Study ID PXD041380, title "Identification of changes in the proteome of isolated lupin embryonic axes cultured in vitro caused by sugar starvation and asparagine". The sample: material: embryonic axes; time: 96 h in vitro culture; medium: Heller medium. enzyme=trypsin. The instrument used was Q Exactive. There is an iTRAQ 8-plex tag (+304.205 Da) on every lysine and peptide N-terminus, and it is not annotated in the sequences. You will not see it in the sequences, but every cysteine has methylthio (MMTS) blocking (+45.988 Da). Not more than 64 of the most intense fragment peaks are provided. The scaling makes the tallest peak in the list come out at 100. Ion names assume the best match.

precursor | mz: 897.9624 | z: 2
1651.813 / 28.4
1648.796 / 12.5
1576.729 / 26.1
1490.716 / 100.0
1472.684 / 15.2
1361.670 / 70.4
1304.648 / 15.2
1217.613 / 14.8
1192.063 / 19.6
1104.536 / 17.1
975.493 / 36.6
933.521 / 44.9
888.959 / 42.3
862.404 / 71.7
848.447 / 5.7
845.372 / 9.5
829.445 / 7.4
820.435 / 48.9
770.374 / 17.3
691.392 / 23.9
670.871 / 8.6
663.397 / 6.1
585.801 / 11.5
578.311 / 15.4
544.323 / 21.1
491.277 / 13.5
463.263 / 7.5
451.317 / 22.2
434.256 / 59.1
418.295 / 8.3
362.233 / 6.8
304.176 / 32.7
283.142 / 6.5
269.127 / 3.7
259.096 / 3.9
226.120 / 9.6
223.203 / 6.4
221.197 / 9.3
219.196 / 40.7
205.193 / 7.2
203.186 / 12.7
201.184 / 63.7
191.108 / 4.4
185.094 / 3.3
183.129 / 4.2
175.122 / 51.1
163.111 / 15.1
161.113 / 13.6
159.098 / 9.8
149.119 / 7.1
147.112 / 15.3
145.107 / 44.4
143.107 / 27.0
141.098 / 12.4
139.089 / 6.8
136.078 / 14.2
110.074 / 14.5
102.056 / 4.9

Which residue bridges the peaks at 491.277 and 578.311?
Here the gap is 87.034, a match for serine (S) with its residue mass of 87.032.

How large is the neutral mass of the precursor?
It is 1793.910 Da, since (m/z − 1.00728) × 2 gives that value.

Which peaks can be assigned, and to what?
y1 +R 175.12
y7 862.40
y8 +L 975.49
y9 +E 1104.54
y10 +L 1217.61
y11 +S 1304.65
y12 +G 1361.67
b1 +E 434.26
b2 +G 491.28
b3 +S 578.31
b4 +L 691.39
b5 +E 820.44
b6 +L 933.52
y7-NH3 845.37
a4 663.40
precursor-H2O^2 888.96
internal PQ 226.12
internal PQG 283.14
immonium E 102.06

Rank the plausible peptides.
EGSLELPQGFEER
Confidence: 99%
Other candidates: none close

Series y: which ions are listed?
y1, y7, y8, y9, y10, y11 and y12.

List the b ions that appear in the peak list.
b1, b2, b3, b4, b5 and b6.